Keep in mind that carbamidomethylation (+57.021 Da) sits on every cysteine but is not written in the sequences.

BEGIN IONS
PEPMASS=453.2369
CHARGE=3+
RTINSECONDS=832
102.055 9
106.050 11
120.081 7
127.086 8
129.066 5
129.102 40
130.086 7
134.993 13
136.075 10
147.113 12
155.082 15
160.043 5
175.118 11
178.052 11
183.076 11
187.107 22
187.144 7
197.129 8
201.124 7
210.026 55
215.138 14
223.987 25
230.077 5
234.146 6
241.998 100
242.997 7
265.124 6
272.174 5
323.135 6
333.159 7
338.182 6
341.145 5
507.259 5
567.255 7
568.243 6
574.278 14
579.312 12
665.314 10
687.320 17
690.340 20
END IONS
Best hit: EAGGDLIKPNESK
Conf.: 90%
Mods: none
Elemental formula: C57H96N16O22
Theoretical neutral mass: 1356.6885 Da
Error: +0.3 ppm
Backbone bonds with an ion: 4 of 12
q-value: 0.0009
Organism: Bacillus subtilis
Measured neutral mass: 1356.689 Da
Order not fixed by the main ion series: E1-A2, G3-K8, P9-E11
Labelled peaks:
102.055	a1
129.102	y1-18
130.086	y1-17
147.113	y1
183.076	b2-18
234.146	y2
574.278	y5
579.312	y11^2

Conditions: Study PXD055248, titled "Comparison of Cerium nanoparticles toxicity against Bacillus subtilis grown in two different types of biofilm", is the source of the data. Derived from Bacillus subtilis. The study compares the proteome of Bacillus subtilis grown in two biofilm modes, pellicle biofilm and swarming, and the bacterial response to cerium oxide and SiO2 nanoparticles at high and low concentrations in each mode. Shotgun proteomics was used to find differences linked to growth mode, such as sporulation, and to nanoparticle exposure, such as iron homeostasis. Experimental condition: strain: NCIB3610. Proteins were subjected to digestion with trypsin. Data were collected on Q Exactive.